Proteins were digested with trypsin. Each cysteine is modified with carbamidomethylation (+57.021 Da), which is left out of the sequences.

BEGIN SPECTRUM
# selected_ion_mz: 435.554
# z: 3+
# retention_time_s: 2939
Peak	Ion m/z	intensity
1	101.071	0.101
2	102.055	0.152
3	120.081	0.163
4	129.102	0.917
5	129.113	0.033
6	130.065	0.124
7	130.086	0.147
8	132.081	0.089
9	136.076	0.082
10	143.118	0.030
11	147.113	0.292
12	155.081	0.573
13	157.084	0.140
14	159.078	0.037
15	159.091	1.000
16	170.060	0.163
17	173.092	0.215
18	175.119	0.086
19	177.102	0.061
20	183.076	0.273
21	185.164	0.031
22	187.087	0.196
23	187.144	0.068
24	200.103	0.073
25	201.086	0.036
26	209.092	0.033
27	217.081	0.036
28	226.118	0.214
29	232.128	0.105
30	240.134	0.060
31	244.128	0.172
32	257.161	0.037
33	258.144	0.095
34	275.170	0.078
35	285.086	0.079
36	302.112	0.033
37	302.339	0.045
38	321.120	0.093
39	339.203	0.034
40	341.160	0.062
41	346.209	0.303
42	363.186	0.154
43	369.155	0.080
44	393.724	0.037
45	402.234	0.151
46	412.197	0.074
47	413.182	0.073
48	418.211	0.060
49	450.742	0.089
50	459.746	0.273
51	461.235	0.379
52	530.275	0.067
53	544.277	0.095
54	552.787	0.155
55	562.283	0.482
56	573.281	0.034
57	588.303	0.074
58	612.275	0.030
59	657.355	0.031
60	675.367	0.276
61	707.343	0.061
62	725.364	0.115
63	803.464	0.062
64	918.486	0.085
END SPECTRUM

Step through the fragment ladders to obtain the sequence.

A neutral mass of 1303.640 Da follows from the precursor at m/z 435.554 with charge 3+.

Reading the y ions from the C-terminus, with water plus a proton (19.018) as the start:
y1 147.113: +128.095 = K
y2 275.170: +128.057 = Q
y3 346.209: +71.039 = A
y4 461.235: +115.026 = D
y5 562.283: +101.048 = T
y6 675.367: +113.084 = L/I
y7 803.464: +128.097 = K
y8 918.486: +115.022 = D
MH+ - last y ion: 386.16 = an open gap

These singly charged ions give only part of the sequence: {386.16}DKLTDAQK. Each L may be isoleucine.

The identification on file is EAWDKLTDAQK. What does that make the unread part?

The gap of 386.16 is EAW, calculated 386.159.
The whole peptide comes to 1303.641 Da, against 1303.640 measured.

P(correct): 99%
Fragment ions: imm Q (101.071) | a1 (102.055) | y1-H2O (129.102) | y1-NH3 (130.086) | y1 (147.113) | imm W (159.091) | a2 (173.092) | b2-H2O (183.076) | internal AQ (200.103) | b2 (201.086) | internal TD (217.081) | internal DK (244.128) | y2-H2O (257.161) | y2-NH3 (258.144) | y2 (275.170) | internal WD (302.112) | y3 (346.209) | b6-H2O++ (363.186) | b3-H2O (369.155) | y7-NH3++ (393.724) | y7++ (402.234) | y8-H2O++ (450.742) | y8++ (459.746) | y4 (461.235) | y5-H2O (544.277) | y9++ (552.787) | y5 (562.283) | y10++ (588.303) | b5-H2O (612.275) | y6-H2O (657.355) | y6 (675.367) | b6-H2O (725.364) | y7 (803.464) | y8 (918.486)